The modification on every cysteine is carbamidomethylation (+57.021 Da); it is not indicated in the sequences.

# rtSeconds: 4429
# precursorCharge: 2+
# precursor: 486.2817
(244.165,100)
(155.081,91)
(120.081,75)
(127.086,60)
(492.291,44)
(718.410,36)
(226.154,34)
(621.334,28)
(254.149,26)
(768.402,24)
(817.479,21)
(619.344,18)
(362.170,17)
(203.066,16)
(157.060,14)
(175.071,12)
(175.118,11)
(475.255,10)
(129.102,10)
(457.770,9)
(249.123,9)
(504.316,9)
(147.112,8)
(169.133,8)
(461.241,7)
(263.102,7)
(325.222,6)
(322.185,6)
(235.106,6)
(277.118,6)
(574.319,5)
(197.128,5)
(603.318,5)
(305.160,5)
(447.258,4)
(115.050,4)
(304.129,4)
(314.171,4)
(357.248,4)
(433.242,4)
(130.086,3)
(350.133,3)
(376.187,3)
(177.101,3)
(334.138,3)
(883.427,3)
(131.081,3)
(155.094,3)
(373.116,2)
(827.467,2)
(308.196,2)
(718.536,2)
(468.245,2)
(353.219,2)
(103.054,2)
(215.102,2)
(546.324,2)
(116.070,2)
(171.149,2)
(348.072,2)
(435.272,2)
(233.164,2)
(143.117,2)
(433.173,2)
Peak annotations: 147.112 -> y1 +K | 244.165 -> y2 +P | 357.248 -> y3 +I | 504.316 -> y4 +F | 619.344 -> y5 +D | 718.410 -> y6 +V | 817.479 -> y7 +V | 457.770 -> y8^2+ +P | 155.081 -> b2 +GP | 254.149 -> b3 +V | 353.219 -> b4 +V | 468.245 -> b5 +D | 129.102 -> y1-H2O | 130.086 -> y1-NH3 | 127.086 -> a2 | 226.154 -> a3 | 325.222 -> a4 | 169.133 -> int(PV-CO) | 197.128 -> int(PV) | 215.102 -> int(VD) | 235.106 -> int(DF-CO) | 263.102 -> int(DF) | 314.171 -> int(VVD) | 362.170 -> int(VDF) | 376.187 -> int(DFI) | 461.241 -> int(VVDF) | 475.255 -> int(VDFI) | 120.081 -> imm. F
Rank 1: GPVVDFIPK
How sure: almost certain
Precursor mass error: +0.1 ppm | Share of listed intensity explained: 71% | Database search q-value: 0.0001 | Species: Marchantia polymorpha | Measured neutral mass: 970.549 Da | Order not shown by the fragments: none
Looks chimeric with: SDFEGIFR, 2+, precursor 485.73. Ions: 175.118 -> y1 | 203.066 -> b2 | 322.185 -> y2 | 350.133 -> b3 | 435.272 -> y3 | 492.291 -> y4 | 621.334 -> y5 | 768.402 -> y6 | 883.427 -> y7

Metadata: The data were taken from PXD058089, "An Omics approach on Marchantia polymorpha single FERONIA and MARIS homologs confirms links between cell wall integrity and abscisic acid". The sample under study is from Marchantia polymorpha. Recorded for this sample: run type: fraction series; material: thallus with rhizoids; pooled conditions: Tak-1, Tak-2, Mpfer-1, Mpmri-1; extract: strong cation exchange fractionation; fraction: SCX fraction 7. Digestion enzyme: trypsin. Fragment spectra were generated by HCD and measured on Q Exactive Plus.